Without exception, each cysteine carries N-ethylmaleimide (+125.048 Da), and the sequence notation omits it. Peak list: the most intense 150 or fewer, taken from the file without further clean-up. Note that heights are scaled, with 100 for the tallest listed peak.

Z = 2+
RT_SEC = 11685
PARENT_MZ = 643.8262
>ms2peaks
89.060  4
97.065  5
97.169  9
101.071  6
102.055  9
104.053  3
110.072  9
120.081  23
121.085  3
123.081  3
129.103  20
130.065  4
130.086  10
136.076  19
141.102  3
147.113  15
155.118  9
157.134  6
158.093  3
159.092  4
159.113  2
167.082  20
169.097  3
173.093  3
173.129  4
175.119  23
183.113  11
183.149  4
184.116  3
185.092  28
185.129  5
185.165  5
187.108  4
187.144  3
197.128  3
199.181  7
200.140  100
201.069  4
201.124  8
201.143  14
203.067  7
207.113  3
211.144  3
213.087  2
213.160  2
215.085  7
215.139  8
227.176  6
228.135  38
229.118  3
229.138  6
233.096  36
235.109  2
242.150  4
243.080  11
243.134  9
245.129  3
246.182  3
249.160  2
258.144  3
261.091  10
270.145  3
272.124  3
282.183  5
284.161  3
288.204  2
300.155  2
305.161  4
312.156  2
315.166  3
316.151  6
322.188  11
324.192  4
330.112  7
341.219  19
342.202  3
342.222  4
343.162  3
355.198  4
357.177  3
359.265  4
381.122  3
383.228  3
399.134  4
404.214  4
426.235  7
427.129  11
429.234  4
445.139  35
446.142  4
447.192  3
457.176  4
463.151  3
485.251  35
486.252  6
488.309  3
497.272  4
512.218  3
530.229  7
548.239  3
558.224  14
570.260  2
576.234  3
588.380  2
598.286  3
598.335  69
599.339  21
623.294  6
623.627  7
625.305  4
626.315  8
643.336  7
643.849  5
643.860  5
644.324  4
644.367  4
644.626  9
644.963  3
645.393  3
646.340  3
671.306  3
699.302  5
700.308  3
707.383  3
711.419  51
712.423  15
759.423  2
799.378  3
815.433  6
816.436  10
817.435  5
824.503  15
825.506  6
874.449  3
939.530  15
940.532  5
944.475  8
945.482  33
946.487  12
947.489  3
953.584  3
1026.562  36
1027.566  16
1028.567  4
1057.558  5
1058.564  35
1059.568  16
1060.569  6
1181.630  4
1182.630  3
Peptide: EMSDLIIYFR
Posterior probability: 0.99
Other contenders: -
PTMs: none
Precursor mass error: +0.1 ppm
Share of listed intensity explained: 42%
Source protein: 1-phosphatidylinositol 4,5-bisphosphate phosphodiesterase gamma (sl, Q9VXH3)
Measured neutral mass: 1285.638 Da
Order taken from the database: E1-M2
Annotation: 102.055: a1, 104.053: immonium M, 120.081: immonium F, 121.085: immonium F+i, 136.076: immonium Y, 158.093: y1-NH3, 175.119: y1, 199.181: internal LI-CO, 201.124: internal DL-CO, 203.067: internal SD, 227.176: internal LI, 229.118: internal DL, 233.096: a2, 243.080: b2-H2O, 261.091: b2, 305.161: y2-NH3, 316.151: internal SDL, 322.188: y2, 330.112: b3-H2O, 342.202: internal DLI, 429.234: internal SDLI, 445.139: b4-H2O, 446.142: b4-H2O+i, 447.192: internal MSDL, 463.151: b4, 485.251: y3, 486.252: y3+i, 548.239: a5, 558.224: b5-H2O, 576.234: b5, 598.335: y4, 599.339: y4+i, 671.306: b6-H2O, 711.419: y5, 712.423: y5+i, 824.503: y6, 825.506: y6+i, 939.530: y7, 940.532: y7+i, 1026.562: y8, 1027.566: y8+i, 1028.567: y8+2i
Further peaks fit a co-eluting peptide: NLLADILEQEK [z=2] - 147.113: y1, 228.135: b2, 341.219: b3, 404.214: y3, 646.340: y5, 759.423: y6, 874.449: y7

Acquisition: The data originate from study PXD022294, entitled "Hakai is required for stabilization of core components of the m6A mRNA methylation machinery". Sample organism: Drosophila melanogaster. Sample conditions: strain: S2R+; material: cells; genotype: control knockdown (lacZ dsRNA). Proteins were proteolysed with trypsin. Measured on Q Exactive Plus (HCD).